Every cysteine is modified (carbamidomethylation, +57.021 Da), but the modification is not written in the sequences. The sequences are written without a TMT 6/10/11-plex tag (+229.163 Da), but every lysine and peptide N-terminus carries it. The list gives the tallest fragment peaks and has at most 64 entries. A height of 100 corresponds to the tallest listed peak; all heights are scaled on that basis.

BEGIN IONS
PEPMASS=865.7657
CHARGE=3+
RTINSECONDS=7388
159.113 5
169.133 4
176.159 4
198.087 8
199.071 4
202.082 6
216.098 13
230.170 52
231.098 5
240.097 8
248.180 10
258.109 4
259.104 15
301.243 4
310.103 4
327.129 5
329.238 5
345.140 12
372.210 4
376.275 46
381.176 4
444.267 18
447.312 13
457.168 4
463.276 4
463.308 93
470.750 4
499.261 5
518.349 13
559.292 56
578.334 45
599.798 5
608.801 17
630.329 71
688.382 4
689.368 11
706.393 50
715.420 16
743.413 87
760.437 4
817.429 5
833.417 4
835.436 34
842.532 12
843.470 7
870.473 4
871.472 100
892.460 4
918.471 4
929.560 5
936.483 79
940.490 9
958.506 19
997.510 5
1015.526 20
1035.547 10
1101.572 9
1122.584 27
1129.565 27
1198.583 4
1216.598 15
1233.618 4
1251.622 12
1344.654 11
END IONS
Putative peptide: VDN[Deamidated]ALQSGNSQESVTEQDSK
Estimated confidence: 99%
Monoisotopic mass: 2594.2713 Da | Precursor mass error: +1.5 ppm | Intensity explained: 88%
Peak labels: 198.087 (internal-QS-H2O) | 202.082 (internal-NS) | 216.098 (internal-QS) | 230.170 (intact tag) | 231.098 (internal-TE) | 240.097 (internal-QE-H2O) | 258.109 (internal-QE) | 259.104 (internal-SGN) | 301.243 (a1) | 327.129 (internal-SQE-H2O) | 329.238 (b1) | 345.140 (internal-SQE) | 376.275 (y1) | 444.267 (b2) | 463.308 (y2) | 559.292 (b3) | 578.334 (y3) | 630.329 (b4) | 688.382 (y4-H2O) | 689.368 (y4-NH3) | 706.393 (y4) | 715.420 (a5) | 743.413 (b5) | 817.429 (y5-H2O) | 835.436 (y5) | 871.472 (b6) | 918.471 (y6-H2O) | 936.483 (y6) | 940.490 (b7-H2O) | 958.506 (b7) | 997.510 (b8-H2O) | 1015.526 (b8) | 1035.547 (y7) | 1101.572 (a9) | 1122.584 (y8) | 1129.565 (b9) | 1198.583 (b10-H2O) | 1216.598 (b10) | 1233.618 (y9-H2O) | 1251.622 (y9) | 1344.654 (b11)

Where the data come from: Organism of origin: Homo sapiens. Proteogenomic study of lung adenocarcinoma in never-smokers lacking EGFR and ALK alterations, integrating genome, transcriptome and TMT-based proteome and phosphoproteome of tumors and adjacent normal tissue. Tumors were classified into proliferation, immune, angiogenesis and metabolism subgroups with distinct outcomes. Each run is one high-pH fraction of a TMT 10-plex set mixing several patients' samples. Conditions of this sample: material: lung tissue; clinical group: never-smoker lung adenocarcinoma without EGFR or ALK alteration; extract: tryptic peptides, high-pH reversed-phase fraction, global proteome; fraction: 10. Peptides were produced with trypsin as the protease. Acquired on Q Exactive with HCD.